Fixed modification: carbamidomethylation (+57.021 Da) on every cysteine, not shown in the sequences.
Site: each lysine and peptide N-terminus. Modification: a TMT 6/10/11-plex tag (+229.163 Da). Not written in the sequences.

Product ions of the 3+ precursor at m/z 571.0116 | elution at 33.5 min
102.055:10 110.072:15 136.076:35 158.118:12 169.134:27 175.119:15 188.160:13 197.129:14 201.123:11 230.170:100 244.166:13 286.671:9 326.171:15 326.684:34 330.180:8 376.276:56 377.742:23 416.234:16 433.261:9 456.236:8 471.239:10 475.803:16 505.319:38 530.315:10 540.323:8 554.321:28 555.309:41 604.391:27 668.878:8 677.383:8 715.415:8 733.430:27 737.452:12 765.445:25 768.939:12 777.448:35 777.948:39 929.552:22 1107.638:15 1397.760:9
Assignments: 230.170 is tag ion, 376.276 is y1, 555.309 is b3-NH3, 505.319 is y2, 326.684 is b4-NH3++, 554.321 is b8++, 169.134 is internal-PV-CO, 604.391 is y3, 733.430 is y4, 765.445 is b5-NH3, 929.552 is y6, 416.234 is b2, 1107.638 is b8, 326.171 is internal-PVE, 197.129 is internal-PV, 102.055 is E immonium, 286.671 is b3++, 715.415 is y4-H2O
Rank 1: GERPLPVEVEK - 99%
Modifications: only the fixed ones
Chemical formula: C71[13C]8H133N17[15N]2O22
Theoretical neutral mass: 1710.0082 Da
Precursor error: +2.8 ppm
Intensity explained: 61%
Bonds covered: 7 of 10
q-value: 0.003
From protein: Hepatoma-derived growth factor (Hdgf, P51859)
Location: 187-197
Taxon: Mus musculus
Precursor neutral mass: 1710.013 Da
Peptide ends: one end was not made by the enzyme
Order not shown by the fragments: G1-E2, P4-L5, P6-V7

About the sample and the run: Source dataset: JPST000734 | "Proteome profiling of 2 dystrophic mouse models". The sample comes from Mus musculus. Recorded for this sample: strain: C57BL/6 background; material: tibialis anterior muscle; health: mixed: healthy and Duchenne muscular dystrophy models; multiplexed genotypes: wild type, mdx, mdx52 (3 mice each); fraction: IEF fraction 72. The digest was prepared with trypsin. Which instrument and fragmentation? Q Exactive and HCD.